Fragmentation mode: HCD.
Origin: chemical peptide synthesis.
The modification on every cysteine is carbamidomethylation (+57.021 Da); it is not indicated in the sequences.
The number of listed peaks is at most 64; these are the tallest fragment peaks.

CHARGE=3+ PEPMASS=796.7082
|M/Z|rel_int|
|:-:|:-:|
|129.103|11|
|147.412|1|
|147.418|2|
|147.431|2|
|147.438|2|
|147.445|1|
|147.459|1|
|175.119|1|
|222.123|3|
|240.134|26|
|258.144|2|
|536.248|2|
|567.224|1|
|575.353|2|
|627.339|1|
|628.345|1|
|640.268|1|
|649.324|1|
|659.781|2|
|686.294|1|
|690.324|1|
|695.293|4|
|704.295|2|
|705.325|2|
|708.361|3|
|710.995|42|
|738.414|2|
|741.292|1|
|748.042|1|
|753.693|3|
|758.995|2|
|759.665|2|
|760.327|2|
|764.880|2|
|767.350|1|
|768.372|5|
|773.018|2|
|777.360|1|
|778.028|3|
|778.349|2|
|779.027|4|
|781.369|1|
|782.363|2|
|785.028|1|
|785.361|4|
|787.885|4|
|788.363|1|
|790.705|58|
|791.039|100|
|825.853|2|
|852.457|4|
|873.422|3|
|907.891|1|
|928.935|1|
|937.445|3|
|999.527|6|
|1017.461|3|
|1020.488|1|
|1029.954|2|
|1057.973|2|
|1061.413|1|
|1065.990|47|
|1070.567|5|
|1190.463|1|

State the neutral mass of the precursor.
2387.103 Da, obtained as 3 × (m/z − 1.00728).

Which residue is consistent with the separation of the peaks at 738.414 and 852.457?
The spacing comes out at 114.043. That corresponds to asparagine (N), residue mass 114.043.

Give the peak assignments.
175.119 [y1], 575.353 [y5], 738.414 [y6], 852.457 [y7], 999.527 [y8], 1070.567 [y9], 628.345 [y11²⁺], 708.361 [y12²⁺], 873.422 [y15²⁺], 937.445 [y16²⁺], 1017.461 [y17²⁺], 1065.990 [y18²⁺], 710.995 [y18³⁺], 753.693 [y19³⁺], 258.144 [b2], 567.224 [b9²⁺], 1190.463 [b10], 659.781 [b11²⁺], 695.293 [b12²⁺], 825.853 [b14²⁺], 928.935 [y16-NH3²⁺], 240.134 [b2-H2O], 686.294 [b12-H2O²⁺], 760.327 [b13-NH3²⁺], 790.705 [precursor-H2O³⁺], 791.039 [precursor-NH3³⁺]

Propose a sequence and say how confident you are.
EKPCQSNECGKAFNYSSLLR (prob. 0.99)